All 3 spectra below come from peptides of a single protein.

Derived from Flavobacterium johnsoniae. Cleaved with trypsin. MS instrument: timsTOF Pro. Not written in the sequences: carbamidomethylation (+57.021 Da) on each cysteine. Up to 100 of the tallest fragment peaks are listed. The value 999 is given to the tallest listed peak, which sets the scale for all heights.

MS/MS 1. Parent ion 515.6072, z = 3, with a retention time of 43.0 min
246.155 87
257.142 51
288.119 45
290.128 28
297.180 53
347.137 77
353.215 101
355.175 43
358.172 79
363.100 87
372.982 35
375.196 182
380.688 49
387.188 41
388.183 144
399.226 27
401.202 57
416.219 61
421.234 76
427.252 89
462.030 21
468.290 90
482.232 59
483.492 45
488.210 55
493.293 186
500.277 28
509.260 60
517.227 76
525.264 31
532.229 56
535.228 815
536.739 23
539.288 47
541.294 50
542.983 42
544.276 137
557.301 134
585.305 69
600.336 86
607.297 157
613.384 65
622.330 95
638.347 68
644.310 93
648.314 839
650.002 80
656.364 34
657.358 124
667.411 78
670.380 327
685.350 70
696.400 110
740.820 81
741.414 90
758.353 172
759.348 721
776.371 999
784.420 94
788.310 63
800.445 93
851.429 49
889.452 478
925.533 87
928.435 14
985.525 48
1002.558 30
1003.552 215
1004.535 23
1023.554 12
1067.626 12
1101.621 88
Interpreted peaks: y2 (246.155); y3 (375.196); y4 (535.228); y5 (648.314); y6 (776.371); y7 (889.452); y8 (1002.558); y9 (1101.621); b7 (656.364); y3-NH3 (358.172); y4-H2O (517.227); y6-H2O (758.353); y6-NH3 (759.348); y8-NH3 (985.525); b6-H2O (525.264); b7-H2O (638.347); int. TGE (288.119); int. VTGE (387.188); int. GEVL (399.226)
Likeliest peptide: GVTGEVLLQLCEAR, probability 0.99

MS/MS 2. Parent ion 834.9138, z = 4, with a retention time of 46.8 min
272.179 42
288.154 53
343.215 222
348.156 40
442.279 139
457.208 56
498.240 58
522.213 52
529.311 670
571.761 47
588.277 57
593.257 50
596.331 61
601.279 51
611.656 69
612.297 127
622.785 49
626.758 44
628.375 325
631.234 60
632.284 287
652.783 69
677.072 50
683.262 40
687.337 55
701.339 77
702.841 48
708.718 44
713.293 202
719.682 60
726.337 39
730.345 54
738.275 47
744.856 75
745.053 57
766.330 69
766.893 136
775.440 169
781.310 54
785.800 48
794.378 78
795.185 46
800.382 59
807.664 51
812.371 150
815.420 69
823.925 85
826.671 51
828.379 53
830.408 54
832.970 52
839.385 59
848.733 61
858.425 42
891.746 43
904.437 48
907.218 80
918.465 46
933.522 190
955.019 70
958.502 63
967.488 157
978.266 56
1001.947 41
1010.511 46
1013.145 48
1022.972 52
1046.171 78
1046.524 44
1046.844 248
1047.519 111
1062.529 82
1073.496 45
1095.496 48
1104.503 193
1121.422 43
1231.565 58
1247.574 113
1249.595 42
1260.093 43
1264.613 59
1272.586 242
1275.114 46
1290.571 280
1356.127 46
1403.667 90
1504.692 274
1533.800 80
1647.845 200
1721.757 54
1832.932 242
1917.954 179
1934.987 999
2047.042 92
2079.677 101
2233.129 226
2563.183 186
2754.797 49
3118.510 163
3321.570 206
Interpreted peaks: y3 (343.215); y4 (442.279); y5 (529.311); y6 (628.375); y7 (775.440); y9 (933.522); y14^2 (766.893); y15^2 (823.925); y16 (1832.932); y16^3 (611.656); y17^2 (967.488); y18 (2047.042); y19 (2233.129); y19^3 (745.053); y27^3 (1046.171); b3 (288.154); b10 (1104.503); b11 (1290.571); b12 (1403.667); b13 (1504.692); y15-NH3^2 (815.420); y17-H2O^2 (958.502); y27-H2O (3118.510); b7-H2O^2 (348.156); b8-H2O (794.378); b11-H2O (1272.586); p-H2O^4 (830.408)
Likeliest peptide: SLSNSSHVYEWITWNNDLKEGTFVSVPAR, probability 0.99

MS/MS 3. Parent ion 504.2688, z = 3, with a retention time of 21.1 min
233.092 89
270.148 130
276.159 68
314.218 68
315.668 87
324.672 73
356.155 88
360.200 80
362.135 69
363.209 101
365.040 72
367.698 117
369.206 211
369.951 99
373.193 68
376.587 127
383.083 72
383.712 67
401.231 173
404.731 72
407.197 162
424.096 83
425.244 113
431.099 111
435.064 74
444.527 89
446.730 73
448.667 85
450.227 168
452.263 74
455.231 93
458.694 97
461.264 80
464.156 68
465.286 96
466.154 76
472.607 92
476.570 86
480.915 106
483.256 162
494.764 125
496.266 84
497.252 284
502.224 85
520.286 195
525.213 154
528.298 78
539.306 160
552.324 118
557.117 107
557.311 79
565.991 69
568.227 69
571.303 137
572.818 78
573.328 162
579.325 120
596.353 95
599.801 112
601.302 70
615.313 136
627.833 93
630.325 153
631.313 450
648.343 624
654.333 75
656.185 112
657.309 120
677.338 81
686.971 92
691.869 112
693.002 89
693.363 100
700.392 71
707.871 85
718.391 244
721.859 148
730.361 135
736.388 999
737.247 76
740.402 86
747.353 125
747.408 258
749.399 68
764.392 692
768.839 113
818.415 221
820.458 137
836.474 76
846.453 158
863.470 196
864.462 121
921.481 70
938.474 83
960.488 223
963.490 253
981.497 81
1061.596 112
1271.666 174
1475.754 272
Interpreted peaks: y2 (276.159); y3 (407.197); y4 (520.286); y5 (648.343); y5^2 (324.672); y6 (747.408); y8 (981.497); b3 (314.218); b6 (693.363); b7 (764.392); b8 (863.470); b9^2 (496.266); y5-H2O (630.325); y5-NH3 (631.313); y5-H2O^2 (315.668); y8-H2O (963.490); y11-H2O^2 (654.333); y12-H2O^2 (718.391); b7-NH3 (747.353); int. QLM (373.193)
Likeliest peptide: GKKSEYAVQLMEK, probability 0.99

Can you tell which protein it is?
Small ribosomal subunit protein uS4 (rpsD, A5FN16).

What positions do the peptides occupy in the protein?
GKKSEYAVQLMEK (43-55), GVTGEVLLQLCEAR (81-94), SLSNSSHVYEWITWNNDLKEGTFVSVPAR (155-183).

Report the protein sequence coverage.
The peptides cover 56 of the 201 residues, i.e. 28%.